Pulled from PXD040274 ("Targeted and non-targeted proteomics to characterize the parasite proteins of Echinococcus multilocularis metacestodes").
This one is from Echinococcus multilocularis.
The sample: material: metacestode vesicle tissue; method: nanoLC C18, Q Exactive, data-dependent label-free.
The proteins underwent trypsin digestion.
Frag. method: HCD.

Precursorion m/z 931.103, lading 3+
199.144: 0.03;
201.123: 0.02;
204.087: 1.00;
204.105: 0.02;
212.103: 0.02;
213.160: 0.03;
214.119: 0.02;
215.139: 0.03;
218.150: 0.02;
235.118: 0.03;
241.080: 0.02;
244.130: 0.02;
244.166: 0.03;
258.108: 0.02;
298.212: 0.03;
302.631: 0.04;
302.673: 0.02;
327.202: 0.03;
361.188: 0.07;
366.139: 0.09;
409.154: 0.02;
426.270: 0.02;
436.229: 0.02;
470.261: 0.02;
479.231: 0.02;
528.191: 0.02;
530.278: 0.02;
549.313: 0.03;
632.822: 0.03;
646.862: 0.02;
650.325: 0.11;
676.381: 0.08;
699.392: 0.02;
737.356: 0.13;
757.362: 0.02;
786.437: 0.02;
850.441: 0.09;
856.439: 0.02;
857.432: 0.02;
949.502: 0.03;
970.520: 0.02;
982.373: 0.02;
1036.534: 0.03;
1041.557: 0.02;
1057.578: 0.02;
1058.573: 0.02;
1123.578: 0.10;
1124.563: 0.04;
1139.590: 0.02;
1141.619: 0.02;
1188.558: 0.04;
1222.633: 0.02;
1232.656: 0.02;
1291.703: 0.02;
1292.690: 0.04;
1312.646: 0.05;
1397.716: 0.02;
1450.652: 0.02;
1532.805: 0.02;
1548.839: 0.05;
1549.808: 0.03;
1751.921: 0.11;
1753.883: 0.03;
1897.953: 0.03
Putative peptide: IVN(+1241.45)VSSVLSPSQYR at M+1
ID confidence: 0.90
Mods: an N-glycan of composition HexNAc3Hex3Fuc1 on N3
Monoisotopic mass: 2789.2853 Da
Explained intensity: 63%
Bonds covered: 8 of 13
Order not fixed by the main ion series: I1-V2, P10-R14
Peak assignments:
204.087 ox HexNAc
737.356 y6
1751.921 Y1
650.325 y5
1123.578 y10
366.139 ox HexHexNAc
850.441 y7
1548.839 Y0
949.502 y8
1036.534 y9
1897.953 Y1+Fuc
213.160 b2
327.202 b3
426.270 b4
201.123 int. LS
214.119 int. VN
528.191 ox Hex2HexNAc
1222.633 y11
699.392 b7